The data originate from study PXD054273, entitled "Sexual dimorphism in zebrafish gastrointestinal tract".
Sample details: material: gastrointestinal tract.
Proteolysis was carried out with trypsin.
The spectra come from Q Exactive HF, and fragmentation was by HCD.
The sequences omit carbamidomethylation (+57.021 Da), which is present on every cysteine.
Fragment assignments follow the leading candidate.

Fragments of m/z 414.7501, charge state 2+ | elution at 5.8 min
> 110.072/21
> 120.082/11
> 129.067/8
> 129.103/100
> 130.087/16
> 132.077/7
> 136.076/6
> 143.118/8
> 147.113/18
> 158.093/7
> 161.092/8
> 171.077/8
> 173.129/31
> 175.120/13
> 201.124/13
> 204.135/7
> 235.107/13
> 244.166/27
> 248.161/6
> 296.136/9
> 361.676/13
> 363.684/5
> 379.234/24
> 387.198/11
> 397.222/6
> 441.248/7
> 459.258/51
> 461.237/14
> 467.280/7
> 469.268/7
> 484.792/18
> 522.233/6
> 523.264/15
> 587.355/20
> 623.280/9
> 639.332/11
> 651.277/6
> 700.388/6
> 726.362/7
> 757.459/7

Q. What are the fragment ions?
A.
129.067	b2
129.103	y1-H2O
130.087	y1-NH3
147.113	y1
248.161	y2
379.234	y7²⁺
441.248	y4-H2O
459.258	y4
587.355	y5
757.459	y7

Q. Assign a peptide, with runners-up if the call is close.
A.
1. AGLKPNTK (confidence 99%)

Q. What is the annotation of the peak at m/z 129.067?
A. What appears at m/z 129.067 is b2, namely the first 2 residues (AG), charge 1+.

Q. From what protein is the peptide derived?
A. Cystathionine gamma-lyase (cth, F1QPF7), residues 147 to 154.